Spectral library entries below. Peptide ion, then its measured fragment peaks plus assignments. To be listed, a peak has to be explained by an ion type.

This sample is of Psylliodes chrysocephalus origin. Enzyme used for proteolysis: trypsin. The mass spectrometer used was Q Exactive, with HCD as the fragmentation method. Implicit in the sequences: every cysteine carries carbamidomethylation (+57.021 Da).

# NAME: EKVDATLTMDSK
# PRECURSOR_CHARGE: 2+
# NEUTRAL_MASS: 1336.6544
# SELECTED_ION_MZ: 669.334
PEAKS
Mz: 129.102 | y: 90 | id: y1-H2O;
Mz: 130.086 | y: 4 | id: y1-NH3;
Mz: 147.112 | y: 9 | id: y1;
Mz: 216.133 | y: 6 | id: y2-H2O;
Mz: 234.145 | y: 47 | id: y2;
Mz: 240.134 | y: 100 | id: b2-H2O;
Mz: 258.145 | y: 14 | id: b2;
Mz: 339.202 | y: 25 | id: b3-H2O;
Mz: 349.172 | y: 13 | id: y3;
Mz: 357.213 | y: 38 | id: b3;
Mz: 454.227 | y: 12 | id: b4-H2O;
Mz: 472.239 | y: 6 | id: b4;
Mz: 480.212 | y: 14 | id: y4;
Mz: 525.264 | y: 6 | id: b5-H2O;
Mz: 543.276 | y: 3 | id: b5;
Mz: 581.259 | y: 22 | id: y5;
Mz: 604.813 | y: 16 | id: y11++;
Mz: 660.330 | y: 50 | id: parent-H2O++;
Mz: 694.341 | y: 14 | id: y6;
Mz: 795.392 | y: 22 | id: y7;
Mz: 866.428 | y: 23 | id: y8;
Mz: 963.444 | y: 3 | id: y9-H2O;
Mz: 981.456 | y: 52 | id: y9;
Mz: 1080.523 | y: 57 | id: y10;
Mz: 1086.511 | y: 4 | id: b10-H2O;
Mz: 1104.520 | y: 6 | id: b10
END
Confidence: confident

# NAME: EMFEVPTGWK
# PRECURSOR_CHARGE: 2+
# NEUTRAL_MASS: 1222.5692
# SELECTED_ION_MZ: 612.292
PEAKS
Mz: 102.055 | y: 10 | id: a1;
Mz: 104.053 | y: 7 | id: immonium M;
Mz: 120.081 | y: 100 | id: immonium F;
Mz: 129.102 | y: 19 | id: y1-H2O;
Mz: 130.087 | y: 6 | id: y1-NH3;
Mz: 147.113 | y: 13 | id: y1;
Mz: 159.092 | y: 7 | id: immonium W;
Mz: 233.095 | y: 49 | id: a2;
Mz: 243.080 | y: 9 | id: b2-H2O;
Mz: 249.123 | y: 11 | id: internal FE-CO;
Mz: 261.090 | y: 23 | id: b2;
Mz: 277.118 | y: 58 | id: internal FE;
Mz: 376.186 | y: 6 | id: internal FEV;
Mz: 390.148 | y: 23 | id: b3-H2O;
Mz: 390.212 | y: 10 | id: y3;
Mz: 442.207 | y: 9 | id: internal PTGW;
Mz: 491.262 | y: 7 | id: y4;
Mz: 519.189 | y: 9 | id: b4-H2O;
Mz: 570.303 | y: 7 | id: y5-H2O;
Mz: 588.314 | y: 100 | id: y5;
Mz: 687.383 | y: 33 | id: y6;
Mz: 798.410 | y: 7 | id: y7-H2O;
Mz: 816.427 | y: 24 | id: y7;
Mz: 963.494 | y: 32 | id: y8
END
Confidence: confident